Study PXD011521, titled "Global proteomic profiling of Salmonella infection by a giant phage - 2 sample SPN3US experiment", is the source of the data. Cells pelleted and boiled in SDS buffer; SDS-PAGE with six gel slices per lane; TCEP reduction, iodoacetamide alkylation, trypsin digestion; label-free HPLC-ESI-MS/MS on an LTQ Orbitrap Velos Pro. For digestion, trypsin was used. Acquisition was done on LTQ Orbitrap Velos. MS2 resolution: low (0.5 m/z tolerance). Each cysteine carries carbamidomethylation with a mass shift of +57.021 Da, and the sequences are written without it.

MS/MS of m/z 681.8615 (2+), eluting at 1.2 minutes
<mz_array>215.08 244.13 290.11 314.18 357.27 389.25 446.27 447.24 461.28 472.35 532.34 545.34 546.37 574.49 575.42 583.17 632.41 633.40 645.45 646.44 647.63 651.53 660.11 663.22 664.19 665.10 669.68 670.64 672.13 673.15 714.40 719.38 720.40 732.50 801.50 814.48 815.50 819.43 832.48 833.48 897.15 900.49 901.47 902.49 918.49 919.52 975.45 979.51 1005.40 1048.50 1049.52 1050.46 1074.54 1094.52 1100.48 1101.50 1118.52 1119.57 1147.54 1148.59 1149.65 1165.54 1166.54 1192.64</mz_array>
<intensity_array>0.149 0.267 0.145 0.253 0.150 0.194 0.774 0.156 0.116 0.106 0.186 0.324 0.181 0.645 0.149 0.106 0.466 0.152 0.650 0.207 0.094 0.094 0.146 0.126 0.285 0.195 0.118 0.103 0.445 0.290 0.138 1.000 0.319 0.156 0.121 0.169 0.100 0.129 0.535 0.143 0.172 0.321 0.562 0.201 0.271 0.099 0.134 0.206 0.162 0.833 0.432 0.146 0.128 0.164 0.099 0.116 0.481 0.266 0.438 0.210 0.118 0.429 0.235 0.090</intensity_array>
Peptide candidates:
1. TLVFSDNLDLPK with an M+1 precursor: 90%
PTMs: none | Elemental formula: C62H100N14O20 | Bonds covered: 8 of 11 | Order not shown by the fragments: T1-L2, N7-L8, P11-K12
Peak annotations: 215.08 is b2, 244.13 is y2, 314.18 is b3, 357.27 is y3, 461.28 is b4, 472.35 is y4, 574.49 is y10 2+, 663.22 is b6, 672.13 is precursor-H2O 2+, 814.48 is y7, 815.50 is y7 isotope, 901.47 is y8, 902.49 is y8 isotope, 1005.40 is b9, 1048.50 is y9, 1049.52 is y9 isotope, 1100.48 is b10-H2O, 1101.50 is b10-NH3, 1118.52 is b10, 1119.57 is b10 isotope, 1147.54 is y10, 1148.59 is y10 isotope